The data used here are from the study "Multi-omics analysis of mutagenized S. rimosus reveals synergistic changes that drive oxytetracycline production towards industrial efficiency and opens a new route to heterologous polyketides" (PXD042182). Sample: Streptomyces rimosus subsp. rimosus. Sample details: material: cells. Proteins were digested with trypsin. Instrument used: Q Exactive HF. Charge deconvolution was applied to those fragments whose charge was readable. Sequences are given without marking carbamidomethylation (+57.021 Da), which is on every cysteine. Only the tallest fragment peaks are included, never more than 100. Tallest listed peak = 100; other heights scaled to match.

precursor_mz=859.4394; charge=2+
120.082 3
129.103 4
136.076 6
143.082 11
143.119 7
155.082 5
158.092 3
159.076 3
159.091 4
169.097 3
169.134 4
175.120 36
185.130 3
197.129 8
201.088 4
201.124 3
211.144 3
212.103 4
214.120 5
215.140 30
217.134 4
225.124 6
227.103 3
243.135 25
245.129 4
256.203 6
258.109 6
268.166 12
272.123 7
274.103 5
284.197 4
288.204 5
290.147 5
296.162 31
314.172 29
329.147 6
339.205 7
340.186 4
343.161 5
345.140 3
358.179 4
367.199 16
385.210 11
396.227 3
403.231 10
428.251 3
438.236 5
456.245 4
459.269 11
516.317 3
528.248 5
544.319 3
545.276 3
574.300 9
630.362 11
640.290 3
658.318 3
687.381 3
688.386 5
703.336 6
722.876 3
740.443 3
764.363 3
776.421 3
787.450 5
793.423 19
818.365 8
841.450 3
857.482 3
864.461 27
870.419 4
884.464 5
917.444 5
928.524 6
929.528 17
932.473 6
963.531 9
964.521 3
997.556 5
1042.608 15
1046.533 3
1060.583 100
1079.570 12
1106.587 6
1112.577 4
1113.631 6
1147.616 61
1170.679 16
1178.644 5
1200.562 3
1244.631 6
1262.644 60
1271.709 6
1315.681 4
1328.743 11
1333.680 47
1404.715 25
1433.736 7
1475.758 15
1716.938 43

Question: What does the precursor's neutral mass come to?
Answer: Neutral mass = 2 × (m/z − 1.00728) = 1716.864 Da.

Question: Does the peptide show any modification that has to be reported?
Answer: No, none.

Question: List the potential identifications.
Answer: ELAAADSPVAYNIIDR
Confidence in the match: 99%

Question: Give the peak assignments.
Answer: imm. Y 136.08, AA internal 143.08, y1-NH3 158.09, PV-CO internal 169.13, y1 175.12, LA internal 185.13, PV internal 197.13, AAA internal 214.12, a2 215.14, b2-H2O 225.12, b2 243.14, AAD internal 258.11, PVA internal 268.17, ADS internal 274.10, y2 290.15, b3-H2O 296.16, b3 314.17, AAAD internal 329.15, AADS internal 345.14, b4-H2O 367.20, b4 385.21, y3 403.23, a5 428.25, b5-H2O 438.24, b5 456.25, y4 516.32, PVAYN internal 545.28, y5 630.36, b7-H2O 640.29, y6 793.42, y7 864.46, y8 963.53, y9 1060.58, y10 1147.62, y11-H2O 1244.63, y11 1262.64, y12-H2O 1315.68, y12 1333.68, y13 1404.72, y14 1475.76

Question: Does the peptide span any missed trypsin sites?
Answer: The peptide contains none.

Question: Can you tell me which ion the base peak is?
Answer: The ion observed at m/z 1060.583 is y9. It represents the last 9 residues (PVAYNIIDR), charge 1+.

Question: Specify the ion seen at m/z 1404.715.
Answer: The signal at m/z 1404.715 corresponds to y13, namely the last 13 residues (AADSPVAYNIIDR), charge 1+.

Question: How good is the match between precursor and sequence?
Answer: m/z calculated: 859.4414. Resulting error: -2.3 ppm.